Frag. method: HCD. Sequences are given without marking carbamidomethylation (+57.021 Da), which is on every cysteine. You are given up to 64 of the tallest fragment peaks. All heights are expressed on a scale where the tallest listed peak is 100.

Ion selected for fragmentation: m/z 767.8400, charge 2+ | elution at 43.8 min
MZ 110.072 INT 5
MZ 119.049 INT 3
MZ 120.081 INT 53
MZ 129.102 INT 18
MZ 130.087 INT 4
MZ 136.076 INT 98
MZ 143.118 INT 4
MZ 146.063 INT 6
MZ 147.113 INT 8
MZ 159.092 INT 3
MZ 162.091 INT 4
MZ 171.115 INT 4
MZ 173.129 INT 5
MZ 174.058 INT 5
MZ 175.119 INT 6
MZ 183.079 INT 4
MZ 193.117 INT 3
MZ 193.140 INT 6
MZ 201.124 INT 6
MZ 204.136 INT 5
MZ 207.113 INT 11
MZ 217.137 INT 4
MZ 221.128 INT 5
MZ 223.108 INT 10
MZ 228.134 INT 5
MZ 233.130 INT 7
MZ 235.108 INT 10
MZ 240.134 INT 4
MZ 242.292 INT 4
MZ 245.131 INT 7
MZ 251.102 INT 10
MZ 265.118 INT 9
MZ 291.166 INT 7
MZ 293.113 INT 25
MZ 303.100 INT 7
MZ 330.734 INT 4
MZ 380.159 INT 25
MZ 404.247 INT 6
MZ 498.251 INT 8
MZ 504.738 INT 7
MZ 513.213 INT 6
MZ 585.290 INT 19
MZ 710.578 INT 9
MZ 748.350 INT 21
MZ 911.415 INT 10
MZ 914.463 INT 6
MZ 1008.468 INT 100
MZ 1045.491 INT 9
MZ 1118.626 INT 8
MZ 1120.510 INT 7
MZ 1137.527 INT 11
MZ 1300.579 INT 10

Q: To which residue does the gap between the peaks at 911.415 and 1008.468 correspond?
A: That is a gap of 97.053, so it matches proline (P) (residue mass 97.053).

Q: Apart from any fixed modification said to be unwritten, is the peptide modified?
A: No, none to report.

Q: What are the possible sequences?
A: FSYEPYYSTSYK (confidence 99%)

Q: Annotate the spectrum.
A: 1008.468 [y8], 136.076 [imm. Y], 120.081 [imm. F], 380.159 [b3-H2O], 293.113 [internal-YE], 748.350 [y6], 585.290 [y5], 129.102 [y1-H2O], 207.113 [a2], 911.415 [y7], 251.102 [internal-SY], 223.108 [internal-SY-CO], 235.108 [b2], 1300.579 [y10], 265.118 [internal-YE-CO], 147.113 [y1], 498.251 [y4], 504.738 [y8++], 130.087 [y1-NH3]

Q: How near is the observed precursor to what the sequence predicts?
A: The deviation from the calculated m/z of 767.8405 is -0.6 ppm.

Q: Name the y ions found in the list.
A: y1, y4, y5, y6, y7, y8 and y10.